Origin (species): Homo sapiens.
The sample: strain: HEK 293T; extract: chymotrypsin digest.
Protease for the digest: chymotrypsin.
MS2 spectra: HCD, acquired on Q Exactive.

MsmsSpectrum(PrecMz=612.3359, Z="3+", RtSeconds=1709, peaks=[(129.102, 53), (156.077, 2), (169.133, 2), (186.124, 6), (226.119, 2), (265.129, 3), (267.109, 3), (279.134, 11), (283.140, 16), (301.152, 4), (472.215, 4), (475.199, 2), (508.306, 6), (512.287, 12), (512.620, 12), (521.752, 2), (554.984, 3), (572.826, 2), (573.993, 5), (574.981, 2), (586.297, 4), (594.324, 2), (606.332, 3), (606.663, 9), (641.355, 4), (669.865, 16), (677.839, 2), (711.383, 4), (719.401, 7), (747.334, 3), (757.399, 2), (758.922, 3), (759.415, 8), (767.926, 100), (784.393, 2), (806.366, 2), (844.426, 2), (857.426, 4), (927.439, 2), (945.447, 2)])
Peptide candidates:
- N(+0.98)GKPVGHEGGLRGSSRLL: fairly confident
Molecular formula: C77H131N27O25 | Monoisotopic mass: 1833.9809 Da | Matched intensity: 66% | Bond coverage: 8 of 17 | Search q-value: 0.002
Peak labels:
internal GK 186.12
internal HE 267.11
b3-H2O 283.14
b3 301.15
y10 2+ 508.31
y15 3+ 512.29
y15 3+ iso1 512.62
y16 3+ 554.98
y11 2+ 572.83
y17 3+ 573.99
precursor-H2O 3+ 606.33
precursor-NH3 3+ 606.66
y12 2+ 641.36
y13 2+ 669.87
y14 2+ 719.40
y15-H2O 2+ 758.92
y15-NH3 2+ 759.42
y15 2+ 767.93